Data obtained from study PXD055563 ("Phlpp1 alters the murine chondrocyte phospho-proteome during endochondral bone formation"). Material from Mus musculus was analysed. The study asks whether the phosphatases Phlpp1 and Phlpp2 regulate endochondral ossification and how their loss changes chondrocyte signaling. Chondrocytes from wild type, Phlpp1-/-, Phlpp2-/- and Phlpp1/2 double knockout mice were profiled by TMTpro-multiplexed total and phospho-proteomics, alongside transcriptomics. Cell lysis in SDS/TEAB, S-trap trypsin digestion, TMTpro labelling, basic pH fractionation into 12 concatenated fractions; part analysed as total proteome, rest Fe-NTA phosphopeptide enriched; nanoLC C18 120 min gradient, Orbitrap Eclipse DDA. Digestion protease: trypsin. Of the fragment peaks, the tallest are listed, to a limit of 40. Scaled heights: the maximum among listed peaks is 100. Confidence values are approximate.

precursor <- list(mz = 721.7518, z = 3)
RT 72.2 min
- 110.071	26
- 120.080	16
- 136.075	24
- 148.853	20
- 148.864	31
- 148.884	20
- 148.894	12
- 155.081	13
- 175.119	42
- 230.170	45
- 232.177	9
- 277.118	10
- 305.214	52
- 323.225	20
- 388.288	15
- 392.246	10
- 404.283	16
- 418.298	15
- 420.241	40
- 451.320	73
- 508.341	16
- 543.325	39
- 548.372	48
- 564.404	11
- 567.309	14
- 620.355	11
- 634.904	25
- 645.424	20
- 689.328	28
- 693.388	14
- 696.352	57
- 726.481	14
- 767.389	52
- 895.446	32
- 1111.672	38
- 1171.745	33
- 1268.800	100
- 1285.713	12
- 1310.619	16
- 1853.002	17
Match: (+304.21)-DFEAQPPVK(+304.21)PGLTR
Estimated confidence: secure, 99%
Elemental formula: C86[13C]14H161N21[15N]4O27; Bond coverage: 8 of 13; Protein match: SAM and SH3 domain-containing protein 1 (Sash1, P59808); Location: 922-935; Observed mass: 2162.234 Da; Stretches of unproven order: P7-K9, P10-T13
Matched peaks:
y1 175.119
y5 543.325
y8 1171.745
y9 1268.800
y9++ 634.904
b1 420.241
b2 567.309
b3 696.352
b4 767.389
b5 895.446
a1 392.246
int PG 155.081
int FE 277.118
int PPVK(+304.21) 726.481
imm F 120.080
tag ion 305.214